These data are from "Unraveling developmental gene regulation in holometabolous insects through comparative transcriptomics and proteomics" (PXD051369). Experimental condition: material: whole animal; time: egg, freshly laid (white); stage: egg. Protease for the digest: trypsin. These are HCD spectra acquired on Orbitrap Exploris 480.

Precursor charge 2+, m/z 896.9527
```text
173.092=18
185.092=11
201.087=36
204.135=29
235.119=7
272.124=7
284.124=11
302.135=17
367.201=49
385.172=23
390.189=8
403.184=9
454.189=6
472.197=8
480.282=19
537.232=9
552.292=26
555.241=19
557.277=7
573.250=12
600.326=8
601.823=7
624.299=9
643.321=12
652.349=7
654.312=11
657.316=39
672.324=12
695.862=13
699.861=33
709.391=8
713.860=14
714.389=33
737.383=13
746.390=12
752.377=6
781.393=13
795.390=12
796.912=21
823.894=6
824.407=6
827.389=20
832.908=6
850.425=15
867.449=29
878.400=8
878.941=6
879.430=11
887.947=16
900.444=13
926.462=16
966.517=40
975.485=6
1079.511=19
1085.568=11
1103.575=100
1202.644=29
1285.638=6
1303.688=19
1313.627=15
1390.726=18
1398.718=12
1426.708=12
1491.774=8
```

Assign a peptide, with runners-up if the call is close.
{"AETTSTVHVH[Oxidation]PHLYGK": "good, 90%"}

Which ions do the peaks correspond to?
- y9, 1103.58
- y3, 367.20
- y8, 966.52
- b12 2+, 657.32
- b2, 201.09
- y6, 714.39
- y2, 204.14
- y10, 1202.64
- y7, 867.45
- y9 2+, 552.29
- b4-H2O, 385.17
- y14 2+, 796.91
- b8, 827.39
- y4, 480.28
- y11, 1303.69
- b10, 1079.51
- y12, 1390.73
- a2, 173.09
- b3, 302.14
- b9, 926.46
- precursor-H2O 2+, 887.95
- y7-NH3, 850.43
- b12, 1313.63
- b13 2+, 713.86
- y13-H2O 2+, 737.38
- y12 2+, 695.86
- a13, 1398.72
- b14 2+, 795.39
- b13, 1426.71
- b7-H2O, 672.32
- y13 2+, 746.39
- b6-H2O, 573.25
- b3-H2O, 284.12
- b4, 403.18
- int(HVH[Oxidation]), 390.19
- y13, 1491.77
- y10 2+, 601.82
- y11 2+, 652.35
- int(PH), 235.12
- a12, 1285.64
- b15 2+, 823.89

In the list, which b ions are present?
b2, b3, b4, b8, b9, b10, b12, b13, b14 and b15.

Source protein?
Vitellogenin (VG, Q27309), residues 270 to 285; it is shared, with other genes numbering 1.

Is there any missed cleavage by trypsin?
No site was missed.

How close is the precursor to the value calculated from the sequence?
With a calculated m/z of 896.9525, the error comes to +0.3 ppm.